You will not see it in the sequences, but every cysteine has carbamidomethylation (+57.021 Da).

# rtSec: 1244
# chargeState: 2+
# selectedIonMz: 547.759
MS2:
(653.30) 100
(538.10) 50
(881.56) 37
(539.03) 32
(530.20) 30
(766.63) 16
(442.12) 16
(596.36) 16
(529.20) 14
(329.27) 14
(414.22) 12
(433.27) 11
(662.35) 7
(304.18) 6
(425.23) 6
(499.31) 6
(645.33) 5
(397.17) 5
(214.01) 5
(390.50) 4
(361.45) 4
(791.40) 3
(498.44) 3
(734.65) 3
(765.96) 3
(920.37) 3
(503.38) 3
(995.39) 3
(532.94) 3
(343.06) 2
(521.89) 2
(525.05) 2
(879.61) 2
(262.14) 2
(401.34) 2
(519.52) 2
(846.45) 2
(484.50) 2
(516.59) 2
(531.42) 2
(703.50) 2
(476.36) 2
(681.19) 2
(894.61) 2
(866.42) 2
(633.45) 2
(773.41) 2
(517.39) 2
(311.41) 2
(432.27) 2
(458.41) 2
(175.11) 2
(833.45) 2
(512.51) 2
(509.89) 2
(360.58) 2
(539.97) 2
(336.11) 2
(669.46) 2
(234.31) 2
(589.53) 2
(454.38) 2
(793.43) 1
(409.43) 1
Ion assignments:
214.01: b2
304.18: y2
329.27: b3
414.22: a4
425.23: b4-NH3
433.27: y3
442.12: b4
498.44: y8²⁺
499.31: b5
596.36: y4
645.33: b6-NH3
653.30: y5
662.35: b6
766.63: y6
791.40: b7
881.56: y7
920.37: b8
995.39: y8
Best candidate: VNDIGYEER - 0.99
Modified residues: none | Matched intensity: 55% | Cleavages seen: 8 of 8 | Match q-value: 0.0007 | Peptide ends: one end was not made by the enzyme

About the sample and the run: Biological source: Verticillium longisporum. Sample conditions: strain: Vl43; material: culture supernatant (exoproteome); medium: simulated xylem medium; time: 4 days in test medium after 4 days pre-culture. Proteolysis: trypsin. Acquisition details: instrument LTQ Orbitrap Velos, fragmentation CID. MS2 resolution: low (0.5 m/z tolerance).